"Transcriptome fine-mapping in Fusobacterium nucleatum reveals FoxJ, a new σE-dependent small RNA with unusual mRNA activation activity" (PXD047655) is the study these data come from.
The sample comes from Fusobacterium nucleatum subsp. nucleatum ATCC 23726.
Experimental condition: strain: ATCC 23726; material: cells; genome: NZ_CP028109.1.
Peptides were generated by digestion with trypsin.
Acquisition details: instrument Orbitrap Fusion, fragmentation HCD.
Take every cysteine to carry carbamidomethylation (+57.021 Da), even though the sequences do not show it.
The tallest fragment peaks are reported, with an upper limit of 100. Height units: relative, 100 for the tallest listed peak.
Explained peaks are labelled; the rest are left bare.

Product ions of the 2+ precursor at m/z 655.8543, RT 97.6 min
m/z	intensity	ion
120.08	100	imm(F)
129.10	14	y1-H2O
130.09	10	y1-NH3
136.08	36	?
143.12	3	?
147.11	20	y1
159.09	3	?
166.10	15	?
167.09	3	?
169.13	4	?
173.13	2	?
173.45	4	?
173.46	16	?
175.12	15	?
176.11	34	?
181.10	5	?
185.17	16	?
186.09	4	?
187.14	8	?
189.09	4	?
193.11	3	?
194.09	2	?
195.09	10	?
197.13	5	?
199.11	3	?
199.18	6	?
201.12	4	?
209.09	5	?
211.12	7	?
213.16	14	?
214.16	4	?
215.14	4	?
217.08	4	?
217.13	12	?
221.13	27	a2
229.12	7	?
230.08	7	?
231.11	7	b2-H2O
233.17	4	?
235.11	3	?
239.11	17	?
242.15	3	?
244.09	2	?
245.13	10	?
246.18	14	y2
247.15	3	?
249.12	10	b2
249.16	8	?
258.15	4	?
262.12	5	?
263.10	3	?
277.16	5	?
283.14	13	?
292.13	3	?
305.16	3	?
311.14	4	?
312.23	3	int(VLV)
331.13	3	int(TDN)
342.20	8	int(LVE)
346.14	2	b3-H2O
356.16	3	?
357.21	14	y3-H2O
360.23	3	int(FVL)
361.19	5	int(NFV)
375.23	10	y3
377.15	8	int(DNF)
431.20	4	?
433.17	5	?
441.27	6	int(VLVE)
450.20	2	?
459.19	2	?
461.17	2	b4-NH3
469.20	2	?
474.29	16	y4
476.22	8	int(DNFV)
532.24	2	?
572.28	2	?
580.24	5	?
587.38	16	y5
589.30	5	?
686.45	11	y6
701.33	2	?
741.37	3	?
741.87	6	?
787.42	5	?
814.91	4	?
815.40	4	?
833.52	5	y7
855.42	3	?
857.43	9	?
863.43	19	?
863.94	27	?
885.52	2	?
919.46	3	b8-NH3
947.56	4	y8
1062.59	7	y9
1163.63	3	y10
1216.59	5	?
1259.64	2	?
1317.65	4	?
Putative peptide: FTDNFVLVEVK
Probability correct: 0.99
PTMs: none | Monoisotopic mass: 1309.6918 Da | Precursor mass error: +1.7 ppm | Cleavages seen: 10 of 10 | Observed mass: 1309.694 Da